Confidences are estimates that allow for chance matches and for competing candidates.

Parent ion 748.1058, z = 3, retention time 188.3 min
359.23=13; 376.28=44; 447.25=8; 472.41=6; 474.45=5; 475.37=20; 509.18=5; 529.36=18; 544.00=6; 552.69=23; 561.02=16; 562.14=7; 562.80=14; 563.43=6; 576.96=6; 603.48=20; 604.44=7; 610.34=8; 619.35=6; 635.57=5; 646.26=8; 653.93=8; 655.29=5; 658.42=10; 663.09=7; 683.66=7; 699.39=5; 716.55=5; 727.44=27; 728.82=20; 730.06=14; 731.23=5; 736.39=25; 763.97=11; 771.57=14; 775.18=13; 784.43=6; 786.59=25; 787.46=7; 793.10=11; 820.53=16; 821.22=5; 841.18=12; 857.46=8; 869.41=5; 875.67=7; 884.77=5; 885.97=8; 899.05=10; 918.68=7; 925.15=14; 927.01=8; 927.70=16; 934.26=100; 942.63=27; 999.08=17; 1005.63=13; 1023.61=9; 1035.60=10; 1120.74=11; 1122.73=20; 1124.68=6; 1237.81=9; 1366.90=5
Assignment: [+229.1629]-VTENIPQIISFIEGIIAR, 90%
Mods: a TMT 6/10/11-plex tag on the N-terminus
Elemental formula: C100[13C]4H173N24[15N]O29
Theoretical neutral mass: 2241.2936 Da
Precursor error: +0.9 ppm
Bond coverage: 10 of 17
Measured neutral mass: 2241.296 Da
Fragment annotation:
359.23 → y3
472.41 → y4
529.36 → y5
658.42 → y6
771.57 → y7
918.68 → y8
1005.63 → y9
728.82 → y13++
786.59 → b5
1124.68 → b8
1237.81 → b9
619.35 → b9++
663.09 → b10++
736.39 → b11++
793.10 → b12++
857.46 → b13++
885.97 → b14++
942.63 → b15++
999.08 → b16++
653.93 → b10-H2O++
727.44 → b11-H2O++
787.46 → b5 isotope

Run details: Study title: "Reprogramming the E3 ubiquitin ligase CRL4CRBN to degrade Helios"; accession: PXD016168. Biological source: Homo sapiens. Sample conditions: run type: fraction series; strain: Jurkat; material: cells; health: T-cell acute lymphoblastic leukemia cell line; time: 4 hours; tmt channels: vehicle (DMSO) x3, ALV1 1 µM, ALV2 1 µM; fraction: 16. Protease used: trypsin. Mass spectrometer Orbitrap Fusion Lumos, fragmentation CID. Fragment masses are of low resolution, good to about 0.5 m/z.